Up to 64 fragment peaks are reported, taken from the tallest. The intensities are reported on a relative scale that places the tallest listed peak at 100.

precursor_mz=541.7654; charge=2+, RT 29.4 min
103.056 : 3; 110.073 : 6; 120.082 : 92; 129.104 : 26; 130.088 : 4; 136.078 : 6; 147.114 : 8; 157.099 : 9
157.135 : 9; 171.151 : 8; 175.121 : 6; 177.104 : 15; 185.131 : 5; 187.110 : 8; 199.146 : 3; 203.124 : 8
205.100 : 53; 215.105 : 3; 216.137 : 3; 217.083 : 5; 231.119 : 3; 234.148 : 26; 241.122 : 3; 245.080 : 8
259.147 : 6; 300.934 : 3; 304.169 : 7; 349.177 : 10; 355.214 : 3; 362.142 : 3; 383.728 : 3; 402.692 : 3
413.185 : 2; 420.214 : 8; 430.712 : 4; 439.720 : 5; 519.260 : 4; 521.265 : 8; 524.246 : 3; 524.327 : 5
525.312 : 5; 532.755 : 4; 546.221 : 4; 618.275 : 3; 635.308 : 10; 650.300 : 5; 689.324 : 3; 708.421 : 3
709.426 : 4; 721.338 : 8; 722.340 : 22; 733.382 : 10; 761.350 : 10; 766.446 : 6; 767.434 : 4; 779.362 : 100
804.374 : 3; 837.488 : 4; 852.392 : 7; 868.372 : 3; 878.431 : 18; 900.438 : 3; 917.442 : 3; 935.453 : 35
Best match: FGVGSNTADSK, probability 0.99
Modifications: none
Formula: C45H71N13O18
Error: +11.3 ppm
Intensity explained: 72%
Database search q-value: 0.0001
Protein match: GTPase HflX (hflX, A0A9Q3XSJ8)
Organism: Leuconostoc gasicomitatum
Ion assignments: {"Imm-F": 120.082, "y1-H2O": 129.104, "y1-NH3": 130.088, "y1": 147.114, "internal GV": 157.099, "a2": 177.104, "b2": 205.100, "y2-H2O": 216.137, "y2": 234.148, "b3": 304.169, "y3": 349.177, "y4": 420.214, "y9-H2O++": 430.712, "y9++": 439.720, "y5": 521.265, "parent-H2O++": 532.755, "y6-NH3": 618.275, "y6": 635.308, "y7": 722.340, "y8-H2O": 761.350, "y8": 779.362, "y9": 878.431, "y10-H2O": 917.442, "y10": 935.453}

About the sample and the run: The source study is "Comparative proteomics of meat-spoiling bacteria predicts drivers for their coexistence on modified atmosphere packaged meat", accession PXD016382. Experimental condition: material: bacterial cells; medium: meat simulation medium; time: exponential growth phase. Enzymatic digestion was performed using trypsin. Precursors were fragmented using HCD; instrument: Q Exactive HF-X.